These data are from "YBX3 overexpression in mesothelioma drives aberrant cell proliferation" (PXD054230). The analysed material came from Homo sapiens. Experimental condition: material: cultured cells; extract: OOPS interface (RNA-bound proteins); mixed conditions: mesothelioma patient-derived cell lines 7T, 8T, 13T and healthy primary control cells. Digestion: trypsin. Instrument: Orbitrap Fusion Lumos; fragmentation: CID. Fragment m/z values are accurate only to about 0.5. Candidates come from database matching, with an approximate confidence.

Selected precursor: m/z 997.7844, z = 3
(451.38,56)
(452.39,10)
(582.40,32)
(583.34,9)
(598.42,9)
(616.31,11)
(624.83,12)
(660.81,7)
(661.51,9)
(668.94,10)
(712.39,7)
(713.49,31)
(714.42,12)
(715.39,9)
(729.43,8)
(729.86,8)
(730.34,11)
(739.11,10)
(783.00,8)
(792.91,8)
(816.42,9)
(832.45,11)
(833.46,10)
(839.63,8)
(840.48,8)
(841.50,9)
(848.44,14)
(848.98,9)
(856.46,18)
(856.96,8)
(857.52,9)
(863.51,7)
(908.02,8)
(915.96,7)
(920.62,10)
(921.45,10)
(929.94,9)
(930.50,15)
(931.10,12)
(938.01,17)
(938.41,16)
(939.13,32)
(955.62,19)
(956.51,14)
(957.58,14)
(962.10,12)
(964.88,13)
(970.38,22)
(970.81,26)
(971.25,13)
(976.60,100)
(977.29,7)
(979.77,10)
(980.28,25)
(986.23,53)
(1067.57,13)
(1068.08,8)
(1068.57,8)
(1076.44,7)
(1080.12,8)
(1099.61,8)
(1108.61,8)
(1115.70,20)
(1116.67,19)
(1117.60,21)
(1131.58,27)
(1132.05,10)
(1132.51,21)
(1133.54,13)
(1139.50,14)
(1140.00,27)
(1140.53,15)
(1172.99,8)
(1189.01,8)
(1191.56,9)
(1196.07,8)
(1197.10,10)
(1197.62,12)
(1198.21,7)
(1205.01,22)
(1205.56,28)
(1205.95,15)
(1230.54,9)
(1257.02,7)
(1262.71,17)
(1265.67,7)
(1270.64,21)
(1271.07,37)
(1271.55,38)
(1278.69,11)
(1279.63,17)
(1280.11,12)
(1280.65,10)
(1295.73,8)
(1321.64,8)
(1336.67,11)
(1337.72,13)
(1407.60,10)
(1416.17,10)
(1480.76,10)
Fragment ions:
mz,ion
451.38,y1
582.40,y2
713.49,y3
1205.01,b19 2+
1270.64,b20 2+ or y20-H2O 2+
856.46,b14 2+
1279.63,y7
938.01,b15 2+
1139.50,b18 2+
956.51,y5
714.42,y3 isotope
832.45,b4
1336.67,b10
452.39,y1 isotope
1480.76,y9
668.94,b10 2+
583.34,y2 isotope
841.50,y4
1080.12,y17 2+
712.39,b11 2+
1265.67,b9
863.51,y12 2+
Peptide matches:
* [TMTpro]-QHM[Oxidation]DSSTSAASSSNYC[Carbamidomethyl]N[Deamidated]QMMK[TMTpro] with an M+1 precursor, long shot
* [TMTpro]-QHM[Oxidation]DSSTSAASSSNYC[Carbamidomethyl]NQMMK[TMTpro] with an M+2 precursor, long shot
* [TMTpro]-QHMDSSTSAASSSNYC[Carbamidomethyl]NQM[Oxidation]MK[TMTpro] with an M+2 precursor, long shot
* [TMTpro]-QHMDSSTSAASSSNYC[Carbamidomethyl]NQMM[Oxidation]K[TMTpro] with an M+2 precursor, long shot